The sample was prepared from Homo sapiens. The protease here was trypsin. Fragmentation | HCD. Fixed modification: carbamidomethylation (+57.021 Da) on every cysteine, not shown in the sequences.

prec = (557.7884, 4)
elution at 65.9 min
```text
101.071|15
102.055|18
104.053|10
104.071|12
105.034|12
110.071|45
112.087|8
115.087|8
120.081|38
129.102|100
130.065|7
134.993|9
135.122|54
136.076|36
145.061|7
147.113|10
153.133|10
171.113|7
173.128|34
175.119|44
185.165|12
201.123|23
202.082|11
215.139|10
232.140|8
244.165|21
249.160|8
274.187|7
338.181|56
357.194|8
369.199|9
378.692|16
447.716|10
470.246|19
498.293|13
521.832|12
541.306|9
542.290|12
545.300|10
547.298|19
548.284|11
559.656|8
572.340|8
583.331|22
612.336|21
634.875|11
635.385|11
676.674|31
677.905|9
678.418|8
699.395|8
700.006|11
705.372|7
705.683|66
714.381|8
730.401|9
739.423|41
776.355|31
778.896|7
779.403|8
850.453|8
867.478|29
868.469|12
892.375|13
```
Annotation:
mz,ion
101.07,imm(Q)
104.05,imm(M)
110.07,imm(H)
112.09,imm(R-NH3)
120.08,imm(F)
173.13,a2
175.12,y1
201.12,b2
202.08,int SGG
232.14,y2
357.19,int PMK
369.20,y3
470.25,y4
498.29,y9 2+
583.33,y5
612.34,y11 2+
705.37,y13-H2O 2+
714.38,y13 2+
739.42,y7
850.45,y8-NH3
867.48,y8
Peptide call: ISGGNDKQGFPMKQGVLTHGR with an M+1 precursor [55%] or ISGGNDKQ(deam)GFPMKQGVLTHGR [25%] or ISGGN(deam)DKQGFPMKQGVLTHGR [10%]
Taxon: Homo sapiens | Measured neutral mass: 2227.124 Da (M+1 peak)